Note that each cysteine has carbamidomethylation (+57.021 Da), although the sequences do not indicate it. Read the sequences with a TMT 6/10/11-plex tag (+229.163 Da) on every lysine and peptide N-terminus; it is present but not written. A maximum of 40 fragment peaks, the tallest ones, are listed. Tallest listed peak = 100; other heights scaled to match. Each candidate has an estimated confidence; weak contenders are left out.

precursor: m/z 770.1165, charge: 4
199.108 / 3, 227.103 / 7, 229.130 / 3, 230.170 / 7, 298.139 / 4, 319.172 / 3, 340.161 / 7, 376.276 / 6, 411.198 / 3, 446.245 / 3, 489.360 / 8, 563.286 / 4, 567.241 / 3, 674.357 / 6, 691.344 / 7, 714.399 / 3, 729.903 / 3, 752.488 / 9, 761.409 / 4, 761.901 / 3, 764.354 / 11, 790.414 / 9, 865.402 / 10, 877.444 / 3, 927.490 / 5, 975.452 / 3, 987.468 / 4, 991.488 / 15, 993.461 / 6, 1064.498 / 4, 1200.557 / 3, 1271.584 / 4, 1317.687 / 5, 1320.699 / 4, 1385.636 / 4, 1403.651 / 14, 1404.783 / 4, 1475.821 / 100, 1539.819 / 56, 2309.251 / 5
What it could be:
#1 WM[Oxidation]QVSNPEAGETVPGGQAQTGASTESGR | 90%
Theoretical neutral mass: 3076.4359 Da; Error: +0.3 ppm; Protein match: Cornulin (CRNN, Q9UBG3); Location: 387-414; Taxon: Homo sapiens; Measured neutral mass: 3076.437 Da
Fragment assignments: 319.172 -> y3+ +SGR; 764.354 -> y8+; 865.402 -> y9+ +T; 993.461 -> y10+ +Q; 1064.498 -> y11+ +A; 1403.651 -> y15+; 563.286 -> b2+ +WM[Oxidation]; 691.344 -> b3+ +Q; 790.414 -> b4+ +V; 877.444 -> b5+ +S; 991.488 -> b6+ +N; 975.452 -> y10-H2O+; 1385.636 -> y15-H2O+; 927.490 -> b6-CH4SO+; 1200.557 -> b8-NH3+; 1271.584 -> b9-NH3+; 298.139 -> PEA internal; 340.161 -> PGGQ internal; 411.198 -> PGGQA internal; 230.170 -> whole tag

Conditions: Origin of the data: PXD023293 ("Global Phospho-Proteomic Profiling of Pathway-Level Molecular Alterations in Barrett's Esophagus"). Organism of origin: Homo sapiens. The sample: material: esophageal biopsy; multiplexed: Barrett's esophagus, paired adjacent normal and non-Barrett's control biopsies. The peptides result from digestion with trypsin. Acquired on Q Exactive HF-X. Fragments with a clear isotope pattern were recalculated as singly charged ions.